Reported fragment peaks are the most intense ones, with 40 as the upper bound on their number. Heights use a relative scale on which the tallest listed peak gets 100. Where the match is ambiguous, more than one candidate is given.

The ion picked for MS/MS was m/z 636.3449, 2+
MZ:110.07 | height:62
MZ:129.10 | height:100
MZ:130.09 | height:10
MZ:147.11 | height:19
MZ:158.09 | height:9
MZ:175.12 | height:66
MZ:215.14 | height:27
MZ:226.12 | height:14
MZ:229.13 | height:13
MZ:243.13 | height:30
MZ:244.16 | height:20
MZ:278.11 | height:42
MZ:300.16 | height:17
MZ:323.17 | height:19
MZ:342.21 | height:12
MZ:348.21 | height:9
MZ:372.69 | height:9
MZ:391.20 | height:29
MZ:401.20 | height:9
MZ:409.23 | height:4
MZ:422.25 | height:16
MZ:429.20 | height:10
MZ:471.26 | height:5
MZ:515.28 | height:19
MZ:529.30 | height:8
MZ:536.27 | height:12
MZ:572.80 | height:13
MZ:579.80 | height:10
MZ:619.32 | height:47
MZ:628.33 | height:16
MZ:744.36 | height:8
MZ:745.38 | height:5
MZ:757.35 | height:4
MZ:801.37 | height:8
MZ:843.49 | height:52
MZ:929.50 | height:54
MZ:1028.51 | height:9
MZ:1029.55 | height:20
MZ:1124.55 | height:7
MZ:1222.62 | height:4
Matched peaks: y(1) +K 147.11 | y(2) +P 244.16 | y(7) 843.49 | y(7)++ 422.25 | y(9) +GE 1029.55 | y(9)++ 515.28 | y(10)++ +E 579.80 | b(2) +LE 243.13 | b(3) +G 300.16 | b(4) +E 429.20 | b(9) 1028.51 | y(1)-H2O 129.10 | y(1)-NH3 130.09 | a(2) 215.14 | a(4) 401.20
Match: LEGEPSMRKPK
Certainty: confident, 99%
Also possible: none found
Mods: none
Formula: C54H94N16O17S
Calculated mass: 1270.6704 Da
Precursor mass error: +3.8 ppm
Share of listed intensity explained: 43%
Taxon: Mus musculus

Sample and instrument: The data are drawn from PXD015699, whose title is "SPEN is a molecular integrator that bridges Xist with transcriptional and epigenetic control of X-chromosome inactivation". Organism of origin: Mus musculus. Experimental condition: material: nuclear extract; extract: GFP-trap immunoprecipitate. Proteolysis: trypsin. Instrument: Q Exactive HF-X; fragmentation: HCD.